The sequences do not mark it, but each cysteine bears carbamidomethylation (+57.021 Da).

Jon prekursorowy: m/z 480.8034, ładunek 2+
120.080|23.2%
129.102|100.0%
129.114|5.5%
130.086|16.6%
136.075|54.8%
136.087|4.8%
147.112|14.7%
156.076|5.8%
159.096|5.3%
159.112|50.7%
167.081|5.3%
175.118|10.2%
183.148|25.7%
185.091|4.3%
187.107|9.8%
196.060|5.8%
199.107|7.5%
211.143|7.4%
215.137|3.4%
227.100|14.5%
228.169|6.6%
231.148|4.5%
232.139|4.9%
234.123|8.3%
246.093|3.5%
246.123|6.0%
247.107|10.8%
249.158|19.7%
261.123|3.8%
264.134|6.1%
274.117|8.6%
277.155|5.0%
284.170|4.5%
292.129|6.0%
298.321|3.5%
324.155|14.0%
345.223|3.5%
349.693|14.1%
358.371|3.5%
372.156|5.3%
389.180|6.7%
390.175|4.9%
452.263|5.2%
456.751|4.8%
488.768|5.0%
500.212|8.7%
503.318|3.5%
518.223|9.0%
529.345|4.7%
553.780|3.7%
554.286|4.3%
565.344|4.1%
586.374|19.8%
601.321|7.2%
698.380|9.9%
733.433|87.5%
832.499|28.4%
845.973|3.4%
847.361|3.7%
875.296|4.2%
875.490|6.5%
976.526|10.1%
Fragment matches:
- y1, 175.118
- y2, 232.139
- y3, 345.223
- y5, 529.345
- y7, 733.433
- y8, 832.499
- b2, 228.169
- b2-NH3, 211.143
- Imm-F, 120.080
- Imm-R, 129.114
Rank 1: KVFGAILGR, high, 99%
PTMs: none; Elemental formula: C45H77N13O10; Calculated monoisotopic mass: 959.5916 Da; Precursor mass error: +0.6 ppm; Share of listed intensity explained: 24%; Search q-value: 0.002; Protein: COP9 signalosome complex subunit 6 (csn-6, Q95PZ0); Protein's organism: Caenorhabditis elegans; Measured neutral mass: 959.592 Da; Residues whose order the peaks leave open: F3-G4, A5-I6

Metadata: Taxon: Caenorhabditis elegans. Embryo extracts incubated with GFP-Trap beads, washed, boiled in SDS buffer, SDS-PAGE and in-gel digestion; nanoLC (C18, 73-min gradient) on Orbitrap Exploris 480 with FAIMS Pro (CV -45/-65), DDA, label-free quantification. Recorded for this sample: material: embryos; treatment: heat stress (26 °C); extract: GFP-Trap immunoprecipitation. Proteins were cut into peptides with trypsin. Setup: Orbitrap Exploris 480, HCD.